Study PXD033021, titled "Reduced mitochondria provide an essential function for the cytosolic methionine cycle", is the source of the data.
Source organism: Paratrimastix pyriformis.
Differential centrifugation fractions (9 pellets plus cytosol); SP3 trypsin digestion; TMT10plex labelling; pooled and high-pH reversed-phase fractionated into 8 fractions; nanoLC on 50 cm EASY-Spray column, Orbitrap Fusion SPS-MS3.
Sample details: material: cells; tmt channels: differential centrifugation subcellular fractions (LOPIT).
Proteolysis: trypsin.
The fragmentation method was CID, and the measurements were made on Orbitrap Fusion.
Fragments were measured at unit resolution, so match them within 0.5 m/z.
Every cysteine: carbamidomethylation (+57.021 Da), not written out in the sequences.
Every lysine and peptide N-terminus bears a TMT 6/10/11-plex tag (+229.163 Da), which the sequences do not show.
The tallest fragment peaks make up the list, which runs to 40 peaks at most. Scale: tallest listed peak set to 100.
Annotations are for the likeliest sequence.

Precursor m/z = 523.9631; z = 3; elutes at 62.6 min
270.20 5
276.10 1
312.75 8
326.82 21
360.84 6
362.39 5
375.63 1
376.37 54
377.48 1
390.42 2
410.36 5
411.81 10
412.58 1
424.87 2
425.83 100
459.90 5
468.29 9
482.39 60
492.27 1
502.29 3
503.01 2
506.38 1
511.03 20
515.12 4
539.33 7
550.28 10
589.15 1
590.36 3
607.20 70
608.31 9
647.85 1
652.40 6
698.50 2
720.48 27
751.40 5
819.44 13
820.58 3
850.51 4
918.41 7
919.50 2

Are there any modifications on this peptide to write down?
Modifications to report: none.

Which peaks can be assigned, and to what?
270.20 [b3^2+]; 326.82 [b4^2+]; 360.84 [y6^2+]; 376.37 [b5^2+]; 410.36 [y7^2+]; 425.83 [b6^2+]; 459.90 [y8^2+]; 468.29 [b2]; 482.39 [b7^2+]; 511.03 [b8^2+]; 539.33 [b3]; 550.28 [y4]; 607.20 [y5]; 608.31 [y5 isotope]; 652.40 [b4]; 698.50 [b11^2+]; 720.48 [y6]; 751.40 [b5]; 819.44 [y7]; 820.58 [y7 isotope]; 850.51 [b6]; 918.41 [y8]; 919.50 [y8 isotope]

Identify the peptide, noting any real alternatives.
THAIVVLGCNTR
Conf.: 0.99

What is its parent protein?
DUF218 domain (PAPYR_1588, A0ABQ8URY1), residues 65 to 76.

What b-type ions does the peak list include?
b2, b3, b4, b5, b6, b7, b8 and b11.

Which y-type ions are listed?
y4, y5, y6, y7 and y8.

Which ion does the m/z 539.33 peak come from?
m/z 539.33 is assigned as b3, that is, the first 3 residues (THA), charge 1+.